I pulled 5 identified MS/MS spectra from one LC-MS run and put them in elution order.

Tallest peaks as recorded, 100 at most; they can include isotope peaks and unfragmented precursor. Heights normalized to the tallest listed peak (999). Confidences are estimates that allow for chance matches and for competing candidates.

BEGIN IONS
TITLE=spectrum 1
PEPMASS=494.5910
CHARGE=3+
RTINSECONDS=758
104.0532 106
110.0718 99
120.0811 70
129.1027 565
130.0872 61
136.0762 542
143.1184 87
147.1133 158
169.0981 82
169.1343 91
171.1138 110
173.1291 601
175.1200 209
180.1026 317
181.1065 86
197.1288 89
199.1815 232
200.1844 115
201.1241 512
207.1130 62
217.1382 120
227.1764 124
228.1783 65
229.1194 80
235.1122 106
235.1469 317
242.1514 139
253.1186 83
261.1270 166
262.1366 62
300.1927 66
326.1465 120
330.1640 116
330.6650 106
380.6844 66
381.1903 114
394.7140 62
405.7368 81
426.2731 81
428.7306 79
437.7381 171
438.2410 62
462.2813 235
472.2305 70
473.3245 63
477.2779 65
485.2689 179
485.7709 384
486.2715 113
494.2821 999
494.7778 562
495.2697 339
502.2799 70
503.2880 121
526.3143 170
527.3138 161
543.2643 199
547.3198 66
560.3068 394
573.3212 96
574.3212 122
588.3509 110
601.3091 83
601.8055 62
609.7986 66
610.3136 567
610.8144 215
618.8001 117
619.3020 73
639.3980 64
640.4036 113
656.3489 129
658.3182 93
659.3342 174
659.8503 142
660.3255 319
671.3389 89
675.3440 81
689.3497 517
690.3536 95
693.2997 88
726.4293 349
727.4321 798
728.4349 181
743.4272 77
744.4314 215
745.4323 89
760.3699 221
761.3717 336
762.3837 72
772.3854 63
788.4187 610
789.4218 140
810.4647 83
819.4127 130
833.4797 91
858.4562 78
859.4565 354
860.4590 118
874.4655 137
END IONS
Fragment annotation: y1-H2O (129.1027), y1-NH3 (130.0872), imm Y (136.0762), y1 (147.1133), a2 (235.1469), y2 (262.1366), y5-NH3 (573.3212), y11-H2O++ (601.3091), y11-H2O++ iso1 (601.8055), y11++ (610.3136), y11++ iso1 (610.8144), y12++ (659.8503), y7 (833.4797)
Leading candidate: YVGDDVDKISKDK (strong, 90%)
Share of listed intensity explained: 16%
Probably co-isolated: SLVEGGAVEK, 2+, precursor 494.77. Ions: b2 (201.1241), b3 (300.1927), y5 (503.2880), y6 (560.3068), y7 (689.3497), y8 (788.4187)

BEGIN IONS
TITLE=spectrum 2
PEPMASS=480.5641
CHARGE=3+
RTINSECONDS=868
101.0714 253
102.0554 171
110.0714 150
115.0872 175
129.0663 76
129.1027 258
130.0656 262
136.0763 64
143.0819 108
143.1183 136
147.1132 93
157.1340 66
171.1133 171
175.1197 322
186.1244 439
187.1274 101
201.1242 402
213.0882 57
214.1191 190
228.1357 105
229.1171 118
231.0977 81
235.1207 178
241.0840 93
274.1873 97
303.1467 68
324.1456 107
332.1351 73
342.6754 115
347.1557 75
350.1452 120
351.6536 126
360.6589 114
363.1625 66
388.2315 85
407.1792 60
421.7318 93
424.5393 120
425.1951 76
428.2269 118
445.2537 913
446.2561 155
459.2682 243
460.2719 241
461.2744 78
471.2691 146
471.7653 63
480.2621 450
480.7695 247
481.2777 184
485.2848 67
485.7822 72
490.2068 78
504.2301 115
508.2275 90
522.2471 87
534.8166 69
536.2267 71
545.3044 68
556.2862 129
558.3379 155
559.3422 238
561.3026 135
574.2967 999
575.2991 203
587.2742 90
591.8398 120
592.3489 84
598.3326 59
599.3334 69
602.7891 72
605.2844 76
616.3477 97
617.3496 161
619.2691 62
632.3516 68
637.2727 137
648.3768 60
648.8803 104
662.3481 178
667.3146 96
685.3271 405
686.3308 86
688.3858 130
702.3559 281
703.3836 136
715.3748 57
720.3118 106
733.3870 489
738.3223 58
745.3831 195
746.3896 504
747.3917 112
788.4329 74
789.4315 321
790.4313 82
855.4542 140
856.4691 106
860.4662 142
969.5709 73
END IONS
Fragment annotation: imm Q (101.0714), imm E (102.0554), imm H (110.0714), y1 (175.1197), b2 (213.0882), y2 (274.1873), b3-H2O (332.1351), y6-H2O++ (342.6754), b3 (350.1452), b6-H2O++ (360.6589), y3 (388.2315), int HWT (425.1951), y4-NH3 (428.2269), y4 (445.2537), y4 iso1 (446.2561), int PHWT (522.2471), b4 (536.2267), y5-H2O (556.2862), y5 (574.2967), y5 iso1 (575.2991), b5-H2O (619.2691), b5 (637.2727), y6-NH3 (685.3271), y6-NH3 iso1 (686.3308), y6 (702.3559), b6-H2O (720.3118), b6 (738.3223)
Leading candidate: DPHWTTQEGNVR (very strong, 99%)
Share of listed intensity explained: 34%

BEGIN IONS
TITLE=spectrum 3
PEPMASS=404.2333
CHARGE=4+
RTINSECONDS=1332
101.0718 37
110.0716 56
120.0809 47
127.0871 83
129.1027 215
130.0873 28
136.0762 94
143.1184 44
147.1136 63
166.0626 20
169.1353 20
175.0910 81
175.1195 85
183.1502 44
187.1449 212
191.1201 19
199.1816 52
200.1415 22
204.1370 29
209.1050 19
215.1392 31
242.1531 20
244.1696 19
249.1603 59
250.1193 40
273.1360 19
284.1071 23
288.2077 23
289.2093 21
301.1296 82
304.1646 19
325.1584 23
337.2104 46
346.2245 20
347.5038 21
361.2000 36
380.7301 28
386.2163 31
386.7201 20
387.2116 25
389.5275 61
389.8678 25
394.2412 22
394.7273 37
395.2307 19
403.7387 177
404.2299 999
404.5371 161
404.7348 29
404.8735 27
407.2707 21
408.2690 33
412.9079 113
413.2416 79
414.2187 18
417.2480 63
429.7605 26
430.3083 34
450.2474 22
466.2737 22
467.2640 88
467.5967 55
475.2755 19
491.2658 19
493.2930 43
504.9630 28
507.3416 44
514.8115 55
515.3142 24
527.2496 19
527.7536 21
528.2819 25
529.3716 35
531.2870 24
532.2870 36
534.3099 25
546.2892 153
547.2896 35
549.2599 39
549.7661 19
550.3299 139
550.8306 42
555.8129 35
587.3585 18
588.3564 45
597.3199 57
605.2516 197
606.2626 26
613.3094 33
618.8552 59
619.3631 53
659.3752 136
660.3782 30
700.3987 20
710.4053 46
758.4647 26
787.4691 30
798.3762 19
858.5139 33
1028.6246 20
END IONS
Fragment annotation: imm H (110.0716), imm Y (136.0762), y1 (175.1195), a2 (187.1449), b2 (215.1392), int AGL (242.1531), y2 (304.1646), y6++ (394.2412), parent++++ (404.2299), y11+++ (412.9079), y11+++ iso1 (413.2416), b8++ (414.2187), y3 (417.2480), y7++ (429.7605), y12+++ (467.2640), y12+++ iso1 (467.5967), y13+++ (504.9630), y9++ (514.8115), y9++ iso1 (515.3142), y4-H2O (528.2819), y4 (546.2892), y4 iso1 (547.2896), y10++ (550.3299), y10++ iso1 (550.8306), y11++ (618.8552), y5 (659.3752), y5 iso1 (660.3782), y12++ (700.3987), y6 (787.4691), y7 (858.5139), y9 (1028.6246)
Leading candidate: TLYHAGLAKIEIER (very strong, 99%)
Share of listed intensity explained: 49%

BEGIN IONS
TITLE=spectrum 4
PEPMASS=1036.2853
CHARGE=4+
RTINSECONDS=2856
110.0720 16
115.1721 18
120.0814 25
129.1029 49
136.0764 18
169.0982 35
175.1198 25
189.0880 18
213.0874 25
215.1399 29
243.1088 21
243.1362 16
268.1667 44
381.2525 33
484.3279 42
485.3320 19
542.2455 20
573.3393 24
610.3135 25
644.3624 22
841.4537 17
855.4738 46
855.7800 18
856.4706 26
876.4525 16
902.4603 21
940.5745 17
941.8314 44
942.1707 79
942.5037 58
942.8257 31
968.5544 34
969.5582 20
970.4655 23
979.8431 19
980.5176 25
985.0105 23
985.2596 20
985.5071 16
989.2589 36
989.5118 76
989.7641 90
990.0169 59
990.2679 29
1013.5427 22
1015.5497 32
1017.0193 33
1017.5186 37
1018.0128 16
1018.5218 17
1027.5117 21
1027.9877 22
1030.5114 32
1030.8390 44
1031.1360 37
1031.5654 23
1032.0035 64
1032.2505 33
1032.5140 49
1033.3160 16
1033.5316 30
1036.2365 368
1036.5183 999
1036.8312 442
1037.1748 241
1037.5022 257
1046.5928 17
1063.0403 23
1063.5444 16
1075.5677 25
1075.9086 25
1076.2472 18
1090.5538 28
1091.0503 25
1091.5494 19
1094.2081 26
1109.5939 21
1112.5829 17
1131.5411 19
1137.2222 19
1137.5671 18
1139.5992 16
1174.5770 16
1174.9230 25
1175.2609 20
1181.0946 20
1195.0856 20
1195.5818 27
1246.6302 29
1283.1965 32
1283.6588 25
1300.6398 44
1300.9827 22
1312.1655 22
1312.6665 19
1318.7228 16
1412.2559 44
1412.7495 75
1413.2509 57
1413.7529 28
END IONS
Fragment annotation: imm H (110.0720), imm F (120.0814), imm Y (136.0764), y1 (175.1198), b2 (189.0880), int GPL (268.1667), y5 (573.3393), y14++ (841.4537), y23+++ (876.4525), y8 (902.4603), y25+++ (941.8314), y25+++ iso1 (942.1707), y25+++ iso2 (942.5037), y16++ (970.4655), y35++++ (989.2589), y35++++ iso1 (989.5118), y35++++ iso2 (989.7641), y35++++ iso3 (990.0169), y9 (1015.5497), parent-NH3++++ (1032.0035), parent-NH3++++ iso1 (1032.2505), y25++ (1412.2559), y25++ iso1 (1412.7495), y25++ iso2 (1413.2509), y25++ iso3 (1413.7529)
Leading candidate: STPDSTTQTWTLPVGPLHVALEEPMYFKLDVDGEIVR (strong, 90%)
Share of listed intensity explained: 20%

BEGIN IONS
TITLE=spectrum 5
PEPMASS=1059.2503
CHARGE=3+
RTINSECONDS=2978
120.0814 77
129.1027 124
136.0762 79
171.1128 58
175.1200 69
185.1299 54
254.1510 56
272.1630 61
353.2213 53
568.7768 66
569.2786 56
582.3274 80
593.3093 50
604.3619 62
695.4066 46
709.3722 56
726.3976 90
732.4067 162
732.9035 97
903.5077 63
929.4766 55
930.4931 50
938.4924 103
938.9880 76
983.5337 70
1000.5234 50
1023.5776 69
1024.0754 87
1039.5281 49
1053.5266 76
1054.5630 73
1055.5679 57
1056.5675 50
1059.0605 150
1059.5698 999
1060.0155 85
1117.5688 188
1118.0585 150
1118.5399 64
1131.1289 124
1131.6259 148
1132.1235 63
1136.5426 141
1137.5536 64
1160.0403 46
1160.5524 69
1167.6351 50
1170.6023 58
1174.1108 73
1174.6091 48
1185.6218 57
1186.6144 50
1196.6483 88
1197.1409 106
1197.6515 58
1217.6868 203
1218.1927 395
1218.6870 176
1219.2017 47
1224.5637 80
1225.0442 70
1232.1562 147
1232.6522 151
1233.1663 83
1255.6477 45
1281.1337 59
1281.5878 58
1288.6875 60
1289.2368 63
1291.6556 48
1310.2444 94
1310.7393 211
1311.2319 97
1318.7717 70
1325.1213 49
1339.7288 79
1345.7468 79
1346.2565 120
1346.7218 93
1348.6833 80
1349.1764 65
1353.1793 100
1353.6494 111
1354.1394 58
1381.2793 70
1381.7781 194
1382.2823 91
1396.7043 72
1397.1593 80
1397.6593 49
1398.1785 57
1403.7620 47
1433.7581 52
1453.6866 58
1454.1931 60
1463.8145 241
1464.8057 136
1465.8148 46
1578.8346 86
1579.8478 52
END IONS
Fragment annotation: y1 (175.1200), b2 (185.1299), b3-H2O (254.1510), b3 (272.1630), b4-H2O (353.2213), b6-H2O (582.3274), b7-H2O (695.4066), y13++ (732.4067), y13++ iso1 (732.9035), y8 (983.5337), y19++ (1023.5776), y19++ iso1 (1024.0754), y9 (1054.5630), y9 iso1 (1055.5679), y9 iso2 (1056.5675), y21++ (1131.1289), y21++ iso1 (1131.6259), y21++ iso2 (1132.1235), y10 (1167.6351), b12-NH3 (1170.6023), y22++ (1196.6483), y22++ iso1 (1197.1409), y22++ iso2 (1197.6515), y23++ (1232.1562), y23++ iso1 (1232.6522), y24++ (1288.6875), y13 (1463.8145), y13 iso1 (1464.8057), y13 iso2 (1465.8148), y14 (1578.8346), y14 iso1 (1579.8478)
Leading candidate: LASVQTLAMSQGALLLDPAQLASHLETLQR (very strong, 99%)
Share of listed intensity explained: 28%

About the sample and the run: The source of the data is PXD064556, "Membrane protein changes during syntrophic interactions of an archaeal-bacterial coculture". Species in the dataset: Nitratidesulfovibrio vulgaris str. Hildenborough and Methanococcus maripaludis S2. Recorded for this sample: material: whole cells; medium: CCMA medium, anaerobic, 37 °C; time: stationary phase. Protease: trypsin. These are HCD spectra acquired on Orbitrap Exploris 480.